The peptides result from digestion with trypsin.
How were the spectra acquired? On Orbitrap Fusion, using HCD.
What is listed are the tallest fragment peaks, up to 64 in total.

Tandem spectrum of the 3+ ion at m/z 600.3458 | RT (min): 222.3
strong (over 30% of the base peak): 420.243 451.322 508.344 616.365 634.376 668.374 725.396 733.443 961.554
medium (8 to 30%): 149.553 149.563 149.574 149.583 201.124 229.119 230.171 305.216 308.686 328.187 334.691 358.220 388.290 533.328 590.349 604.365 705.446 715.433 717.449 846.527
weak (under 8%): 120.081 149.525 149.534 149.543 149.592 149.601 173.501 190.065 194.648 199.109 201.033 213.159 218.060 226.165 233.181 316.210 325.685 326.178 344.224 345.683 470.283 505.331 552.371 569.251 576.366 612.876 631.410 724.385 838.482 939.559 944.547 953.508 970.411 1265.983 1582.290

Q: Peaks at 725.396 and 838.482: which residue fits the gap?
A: Between the peaks lies a gap of 113.086, matching leucine or isoleucine (L/I), for which the residue mass is 113.084.

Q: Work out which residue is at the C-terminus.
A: Lysine [K].

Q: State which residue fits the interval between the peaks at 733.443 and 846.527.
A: The separation is 113.084, consistent with leucine or isoleucine (L/I) at residue mass 113.084.

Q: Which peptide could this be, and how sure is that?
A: [+304.2071]-DITVLDLGC[+57.0215]GK[+304.2071]
Reliability: near certain, 99%
Other possibilities: none in contention

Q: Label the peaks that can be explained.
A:
m/z 190.065: internal GC[+57.0215]-CO
m/z 201.124: internal TV
m/z 213.159: internal VL
m/z 218.060: internal GC[+57.0215]
m/z 226.165: y1^2
m/z 229.119: internal LD
m/z 305.216: tag ion
m/z 326.178: y3-NH3^2
m/z 328.187: internal VLD
m/z 334.691: y3^2
m/z 420.243: b1
m/z 451.322: y1
m/z 505.331: a2
m/z 508.344: y2
m/z 533.328: b2
m/z 616.365: b3-H2O
m/z 634.376: b3
m/z 668.374: y3
m/z 705.446: a4
m/z 715.433: b4-H2O
m/z 725.396: y4
m/z 733.443: b4
m/z 838.482: y5
m/z 846.527: b5
m/z 953.508: y6
m/z 961.554: b6

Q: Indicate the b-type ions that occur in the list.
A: b1, b2, b3, b4, b5 and b6.

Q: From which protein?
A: mRNA cap guanine-N(7) methyltransferase (Rnmt, Q9D0L8), residues 187 to 197.

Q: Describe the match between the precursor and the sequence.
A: Using the theoretical m/z of 600.3458, one obtains an error of 0.0 ppm.

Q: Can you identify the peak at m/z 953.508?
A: Peak m/z 953.508 -> y6: the last 6 residues (DLGCGK), charge 1+.